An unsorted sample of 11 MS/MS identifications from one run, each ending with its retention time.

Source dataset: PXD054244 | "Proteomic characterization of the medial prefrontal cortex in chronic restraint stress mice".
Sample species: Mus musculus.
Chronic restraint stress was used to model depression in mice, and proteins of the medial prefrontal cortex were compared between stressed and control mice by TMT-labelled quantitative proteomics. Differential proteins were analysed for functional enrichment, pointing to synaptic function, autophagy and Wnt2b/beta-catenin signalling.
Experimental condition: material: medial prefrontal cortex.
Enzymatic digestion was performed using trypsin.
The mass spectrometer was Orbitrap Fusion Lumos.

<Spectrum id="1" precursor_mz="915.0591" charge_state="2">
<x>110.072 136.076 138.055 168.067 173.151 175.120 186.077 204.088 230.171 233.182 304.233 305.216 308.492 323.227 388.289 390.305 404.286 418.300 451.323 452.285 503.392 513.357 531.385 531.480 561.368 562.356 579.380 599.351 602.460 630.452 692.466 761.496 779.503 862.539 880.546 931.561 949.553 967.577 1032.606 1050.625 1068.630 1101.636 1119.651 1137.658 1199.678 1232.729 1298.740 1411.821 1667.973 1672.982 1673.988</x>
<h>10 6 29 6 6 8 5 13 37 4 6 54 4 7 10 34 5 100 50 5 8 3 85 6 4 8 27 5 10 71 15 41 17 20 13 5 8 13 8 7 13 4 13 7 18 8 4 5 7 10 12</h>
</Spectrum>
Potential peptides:
1. [TMTpro]-LLVMTSTSLQK[TMTpro] | 99%
Peak identities:
- y1 +K[TMTpro], 451.323
- y2 +Q, 579.380
- y3 +L, 692.466
- y4 +S, 779.503
- y5 +T, 880.546
- y6 +S, 967.577
- y7 +T, 1068.630
- y8 +M, 1199.678
- y9 +V, 1298.740
- y10 +L, 1411.821
- b1 +[TMTpro]-L, 418.300
- b2 +L, 531.385
- b3 +V, 630.452
- b4 +M, 761.496
- b5 +T, 862.539
- b7 +ST, 1050.625
- b8 +S, 1137.658
- y2-18, 561.368
- y2-17, 562.356
- b6-18, 931.561
- b7-18, 1032.606
- b8-18, 1119.651
- b9-18, 1232.729
- a1, 390.305
- a2, 503.392
- a3, 602.460
- whole tag, 305.216
Elution time: 46.6 minutes

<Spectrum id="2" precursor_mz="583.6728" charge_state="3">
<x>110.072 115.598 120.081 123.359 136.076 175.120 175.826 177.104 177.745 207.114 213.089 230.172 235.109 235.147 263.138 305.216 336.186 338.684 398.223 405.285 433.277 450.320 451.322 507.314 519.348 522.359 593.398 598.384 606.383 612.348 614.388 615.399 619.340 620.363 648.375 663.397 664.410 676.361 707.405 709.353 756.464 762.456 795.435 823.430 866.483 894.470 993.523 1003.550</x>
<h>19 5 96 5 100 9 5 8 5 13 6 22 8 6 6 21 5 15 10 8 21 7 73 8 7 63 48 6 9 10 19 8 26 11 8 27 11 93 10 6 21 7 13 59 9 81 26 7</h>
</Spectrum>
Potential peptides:
1. [TMTpro]-QGEGFAVYAAK[TMTpro] | 90%
Peak identities:
- y1 +K[TMTpro], 451.322
- y2 +A, 522.359
- y3 +A, 593.398
- y4 +Y, 756.464
- b1 +[TMTpro]-Q, 433.277
- b3 +GE, 619.340
- b4 +G, 676.361
- b5 +F, 823.430
- b6 +A, 894.470
- a5, 795.435
- internal-YA-28, 207.114
- internal-YA, 235.109
- internal-VY-28, 235.147
- internal-VY, 263.138
- imm. F, 120.081
- imm. Y, 136.076
- whole tag, 305.216
Elution time: 37.0 minutes

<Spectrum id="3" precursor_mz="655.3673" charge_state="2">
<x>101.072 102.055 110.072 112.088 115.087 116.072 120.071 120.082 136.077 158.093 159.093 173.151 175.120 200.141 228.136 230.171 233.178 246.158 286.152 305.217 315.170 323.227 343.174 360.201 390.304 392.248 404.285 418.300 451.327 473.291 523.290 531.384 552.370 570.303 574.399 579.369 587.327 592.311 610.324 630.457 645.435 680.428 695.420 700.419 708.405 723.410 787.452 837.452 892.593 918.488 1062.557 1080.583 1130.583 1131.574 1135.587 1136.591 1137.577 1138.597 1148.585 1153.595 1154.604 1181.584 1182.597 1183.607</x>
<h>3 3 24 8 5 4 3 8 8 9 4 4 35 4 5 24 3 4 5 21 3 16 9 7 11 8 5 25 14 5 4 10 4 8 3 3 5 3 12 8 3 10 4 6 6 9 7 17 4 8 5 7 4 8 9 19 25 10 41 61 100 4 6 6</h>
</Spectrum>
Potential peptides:
1. [TMTpro]-SMSLNIGGAR | 99%
Peak identities:
- y1 +R, 175.120
- y2 +A, 246.158
- y4 +GG, 360.201
- y5 +I, 473.291
- y6 +N, 587.327
- y7 +L, 700.419
- y8 +S, 787.452
- y9 +M, 918.488
- b1 +[TMTpro]-S, 392.248
- b2 +M, 523.290
- b3 +S, 610.324
- b4 +L, 723.410
- b5 +N, 837.452
- y1-17, 158.093
- y3-17, 286.152
- y4-17, 343.174
- y6-17, 570.303
- b3-18, 592.311
- internal-IGG, 228.136
- internal-SLN, 315.170
- imm. R-17, 112.088
- whole tag, 305.217
Elution time: 34.1 minutes

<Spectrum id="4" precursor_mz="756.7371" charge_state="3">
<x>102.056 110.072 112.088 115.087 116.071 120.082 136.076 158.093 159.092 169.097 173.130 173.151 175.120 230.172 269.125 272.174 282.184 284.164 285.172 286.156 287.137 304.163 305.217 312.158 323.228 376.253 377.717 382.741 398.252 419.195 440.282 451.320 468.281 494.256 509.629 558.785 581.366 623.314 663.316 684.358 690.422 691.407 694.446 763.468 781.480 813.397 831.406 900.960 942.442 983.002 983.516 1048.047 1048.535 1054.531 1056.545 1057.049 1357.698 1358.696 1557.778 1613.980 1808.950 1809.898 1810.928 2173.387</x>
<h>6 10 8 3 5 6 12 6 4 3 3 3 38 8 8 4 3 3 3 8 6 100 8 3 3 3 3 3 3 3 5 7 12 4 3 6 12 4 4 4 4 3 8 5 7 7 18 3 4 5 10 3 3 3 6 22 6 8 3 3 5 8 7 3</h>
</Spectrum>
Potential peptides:
1. [TMTpro]-YLLSLEEERPALMDER | 99%
Peak identities:
- y1 +R, 175.120
- y2 +E, 304.163
- y3 +D, 419.195
- y5 +LM, 663.316
- y7 +PA, 831.406
- y8^2 +R, 494.256
- y9^2 +E, 558.785
- y15^2, 900.960
- b1 +[TMTpro]-Y, 468.281
- b2 +L, 581.366
- b3 +L, 694.446
- b4 +S, 781.480
- y1-17, 158.093
- y2-18, 286.156
- y2-17, 287.137
- y7-18, 813.397
- b4-18, 763.468
- a1, 440.282
- internal-PA, 169.097
- internal-PAL, 282.184
- imm. E, 102.056
- imm. R-17, 112.088
- imm. Y, 136.076
- whole tag, 305.217
Elution time: 47.5 minutes

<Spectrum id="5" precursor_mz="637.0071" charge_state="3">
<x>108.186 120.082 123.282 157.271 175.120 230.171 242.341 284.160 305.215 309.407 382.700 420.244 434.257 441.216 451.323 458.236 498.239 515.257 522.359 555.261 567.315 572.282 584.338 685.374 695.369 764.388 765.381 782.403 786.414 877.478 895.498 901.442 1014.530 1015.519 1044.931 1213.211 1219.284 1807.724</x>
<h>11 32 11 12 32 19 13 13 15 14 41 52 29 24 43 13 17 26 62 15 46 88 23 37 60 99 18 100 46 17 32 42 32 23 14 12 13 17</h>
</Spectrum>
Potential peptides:
1. [TMTpro]-DFQSILDTLGGPGER | 99%
Peak identities:
- y1 +R, 175.120
- y4 +PGE, 458.236
- y5 +G, 515.257
- y6 +G, 572.282
- y7 +L, 685.374
- y8 +T, 786.414
- y9 +D, 901.442
- y10 +L, 1014.530
- b1 +[TMTpro]-D, 420.244
- b2 +F, 567.315
- b3 +Q, 695.369
- b4 +S, 782.403
- b5 +I, 895.498
- y4-17, 441.216
- y5-17, 498.239
- y6-17, 555.261
- b4-18, 764.388
- b4-17, 765.381
- b5-18, 877.478
- imm. F, 120.082
- whole tag, 305.215
Elution time: 56.4 minutes

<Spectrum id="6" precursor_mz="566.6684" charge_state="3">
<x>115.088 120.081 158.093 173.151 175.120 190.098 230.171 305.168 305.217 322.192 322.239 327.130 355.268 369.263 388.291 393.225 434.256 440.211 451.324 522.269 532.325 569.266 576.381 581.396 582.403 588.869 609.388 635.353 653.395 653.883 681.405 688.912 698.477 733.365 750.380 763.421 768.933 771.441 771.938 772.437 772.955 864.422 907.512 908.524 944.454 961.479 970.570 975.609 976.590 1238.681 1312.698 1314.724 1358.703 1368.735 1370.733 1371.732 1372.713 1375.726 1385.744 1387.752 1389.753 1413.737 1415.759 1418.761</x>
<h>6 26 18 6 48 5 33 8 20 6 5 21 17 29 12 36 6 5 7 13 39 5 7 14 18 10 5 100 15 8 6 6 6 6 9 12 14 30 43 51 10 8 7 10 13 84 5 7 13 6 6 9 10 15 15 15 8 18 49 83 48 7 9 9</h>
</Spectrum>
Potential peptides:
1. [TMTpro]-K[TMTpro]PNDLEAFR | 99%
Peak identities:
- y1 +R, 175.120
- y2 +F, 322.192
- y3 +A, 393.225
- y4 +E, 522.269
- y5 +L, 635.353
- y6 +D, 750.380
- y7 +N, 864.422
- y8 +P, 961.479
- b1^2 +[TMTpro]-K[TMTpro], 369.263
- b4^2 +PND, 532.325
- b5^2 +L, 588.869
- b6^2 +E, 653.395
- b7^2 +A, 688.912
- y1-17, 158.093
- y8-17, 944.454
- internal-PND, 327.130
- imm. F, 120.081
- whole tag, 305.217
Elution time: 31.4 minutes

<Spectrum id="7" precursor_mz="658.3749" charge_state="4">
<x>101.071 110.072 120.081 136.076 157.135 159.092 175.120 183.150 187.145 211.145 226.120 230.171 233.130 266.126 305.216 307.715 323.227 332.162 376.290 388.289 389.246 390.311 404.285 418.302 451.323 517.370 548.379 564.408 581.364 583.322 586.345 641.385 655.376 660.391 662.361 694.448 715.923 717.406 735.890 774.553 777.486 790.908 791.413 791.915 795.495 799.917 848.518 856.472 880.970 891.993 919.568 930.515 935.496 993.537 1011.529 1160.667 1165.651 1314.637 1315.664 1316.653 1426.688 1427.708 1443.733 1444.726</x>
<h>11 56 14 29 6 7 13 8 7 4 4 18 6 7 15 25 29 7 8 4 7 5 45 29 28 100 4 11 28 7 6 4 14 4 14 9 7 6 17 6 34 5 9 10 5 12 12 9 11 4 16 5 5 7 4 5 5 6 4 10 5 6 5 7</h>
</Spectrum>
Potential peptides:
1. [TMTpro]-VIPYAAIQFSAHEEYK[TMTpro]R | 99%
Peak identities:
- y1 +R, 175.120
- y6, 1165.651
- y6^2, 583.322
- y8^2 +SA, 662.361
- y9^2 +F, 735.890
- y10^2 +Q, 799.917
- y11^2 +I, 856.472
- y12^2 +A, 891.993
- b1 +[TMTpro]-V, 404.285
- b2 +I, 517.370
- b4 +PY, 777.486
- b5 +A, 848.518
- b6 +A, 919.568
- y5-17, 1011.529
- y10-18^2, 790.908
- y10-17^2, 791.413
- a1, 376.290
- internal-IP-28, 183.150
- internal-IP, 211.145
- internal-PYA, 332.162
- imm. Q, 101.071
- imm. H, 110.072
- imm. F, 120.081
- imm. Y, 136.076
- whole tag, 305.216
- y10-17^2+i, 791.915
Elution time: 41.8 minutes

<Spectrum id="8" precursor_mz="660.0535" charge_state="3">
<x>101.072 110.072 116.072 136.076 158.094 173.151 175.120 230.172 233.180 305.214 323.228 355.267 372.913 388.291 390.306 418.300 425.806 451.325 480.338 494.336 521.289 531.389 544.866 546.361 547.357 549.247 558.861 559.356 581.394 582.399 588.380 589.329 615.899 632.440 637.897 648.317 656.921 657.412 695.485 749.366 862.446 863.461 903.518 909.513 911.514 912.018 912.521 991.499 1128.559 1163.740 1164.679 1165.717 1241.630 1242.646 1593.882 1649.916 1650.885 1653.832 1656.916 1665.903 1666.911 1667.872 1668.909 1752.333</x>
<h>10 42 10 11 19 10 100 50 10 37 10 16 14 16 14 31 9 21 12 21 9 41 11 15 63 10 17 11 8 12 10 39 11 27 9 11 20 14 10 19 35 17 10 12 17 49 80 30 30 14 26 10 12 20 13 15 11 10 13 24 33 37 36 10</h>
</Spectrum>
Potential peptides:
1. [TMTpro]-K[TMTpro]LHELTVMQDR | 99%
Peak identities:
- y1 +R, 175.120
- y4 +MQD, 549.247
- y5 +V, 648.317
- y6 +T, 749.366
- y7 +L, 862.446
- y8 +E, 991.499
- y9 +H, 1128.559
- y10 +L, 1241.630
- b2^2 +[TMTpro]-K[TMTpro]L, 425.806
- b3^2 +H, 494.336
- b4^2 +E, 558.861
- y1-17, 158.094
- b6-18^2, 656.921
- b6-17^2, 657.412
- imm. Q, 101.072
- imm. H, 110.072
- whole tag, 305.214
Elution time: 30.2 minutes

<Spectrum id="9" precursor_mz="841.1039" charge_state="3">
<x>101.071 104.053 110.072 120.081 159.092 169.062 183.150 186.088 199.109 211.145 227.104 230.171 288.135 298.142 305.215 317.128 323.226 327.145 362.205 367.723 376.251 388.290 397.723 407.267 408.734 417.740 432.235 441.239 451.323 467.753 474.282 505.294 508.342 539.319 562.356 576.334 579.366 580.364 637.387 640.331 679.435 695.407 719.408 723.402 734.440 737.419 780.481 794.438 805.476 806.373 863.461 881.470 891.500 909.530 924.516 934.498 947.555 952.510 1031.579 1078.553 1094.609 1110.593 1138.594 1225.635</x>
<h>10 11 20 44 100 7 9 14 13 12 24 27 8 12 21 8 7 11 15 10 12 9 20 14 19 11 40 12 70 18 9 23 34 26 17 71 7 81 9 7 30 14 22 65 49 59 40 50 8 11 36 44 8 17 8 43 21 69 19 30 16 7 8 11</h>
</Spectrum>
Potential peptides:
1. [TMTpro]-AEAFASAWSAMGQETVEK[TMTpro] | 99%
Peak identities:
- y1 +K[TMTpro], 451.323
- y2 +E, 580.364
- y3 +V, 679.435
- y4 +T, 780.481
- y5 +E, 909.530
- y7 +GQ, 1094.609
- b1 +[TMTpro]-A, 376.251
- b2 +E, 505.294
- b3 +A, 576.334
- b4 +F, 723.402
- b5 +A, 794.438
- b6 +S, 881.470
- b7 +A, 952.510
- b8 +W, 1138.594
- b9 +S, 1225.635
- y2-18, 562.356
- y9-17^2, 640.331
- b6-18, 863.461
- b7-18, 934.498
- a4, 695.407
- a7, 924.516
- a8, 1110.593
- internal-GQ, 186.088
- internal-MGQ, 317.128
- imm. Q, 101.071
- imm. M, 104.053
- imm. F, 120.081
- imm. W, 159.092
- whole tag, 305.215
Elution time: 53.2 minutes

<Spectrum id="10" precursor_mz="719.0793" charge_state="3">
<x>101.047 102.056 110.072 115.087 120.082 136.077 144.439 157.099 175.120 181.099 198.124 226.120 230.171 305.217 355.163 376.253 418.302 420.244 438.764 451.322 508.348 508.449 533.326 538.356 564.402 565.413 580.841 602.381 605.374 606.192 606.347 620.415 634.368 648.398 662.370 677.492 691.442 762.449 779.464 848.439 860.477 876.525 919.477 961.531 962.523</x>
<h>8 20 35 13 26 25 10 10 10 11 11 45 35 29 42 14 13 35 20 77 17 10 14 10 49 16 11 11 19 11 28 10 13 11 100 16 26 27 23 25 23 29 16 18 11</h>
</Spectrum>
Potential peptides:
1. [TMTpro]-DLEPTTPQEYILK[TMTpro] | 99%
Peak identities:
- y1 +K[TMTpro], 451.322
- y2 +L, 564.402
- y3 +I, 677.492
- b1 +[TMTpro]-D, 420.244
- b2 +L, 533.326
- b3 +E, 662.370
- b5 +PT, 860.477
- b6 +T, 961.531
- a3, 634.368
- internal-PQE, 355.163
- imm. E, 102.056
- imm. Y, 136.077
- whole tag, 305.217
Elution time: 44.5 minutes

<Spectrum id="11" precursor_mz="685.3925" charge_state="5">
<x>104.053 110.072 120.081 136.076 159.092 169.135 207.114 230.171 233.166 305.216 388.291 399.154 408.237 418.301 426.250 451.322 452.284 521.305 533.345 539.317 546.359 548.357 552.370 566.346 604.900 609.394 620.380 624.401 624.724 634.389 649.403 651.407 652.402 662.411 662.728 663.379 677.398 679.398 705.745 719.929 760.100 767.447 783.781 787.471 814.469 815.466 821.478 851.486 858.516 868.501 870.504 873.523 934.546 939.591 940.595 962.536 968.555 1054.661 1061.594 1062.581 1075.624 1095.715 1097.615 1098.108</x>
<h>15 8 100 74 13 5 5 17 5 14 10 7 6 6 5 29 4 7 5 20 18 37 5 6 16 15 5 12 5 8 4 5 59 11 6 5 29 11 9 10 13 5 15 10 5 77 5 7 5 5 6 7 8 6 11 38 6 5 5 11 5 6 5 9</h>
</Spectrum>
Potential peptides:
1. [TMTpro]-FSLYFLAYEDK[TMTpro]NDIPK[TMTpro]DK[TMTpro] | 90%
Peak identities:
- y1 +K[TMTpro], 451.322
- y2 +D, 566.346
- y4 +PK[TMTpro], 1095.715
- y4^2, 548.357
- y5^2 +I, 604.900
- y6^2 +D, 662.411
- b1 +[TMTpro]-F, 452.284
- b2 +S, 539.317
- b3 +L, 652.402
- b4 +Y, 815.466
- b5 +F, 962.536
- b6 +L, 1075.624
- b2-18, 521.305
- b3-18, 634.389
- a3, 624.401
- a4, 787.471
- a5, 934.546
- imm. F, 120.081
- imm. Y, 136.076
- whole tag, 305.216
Elution time: 51.0 minutes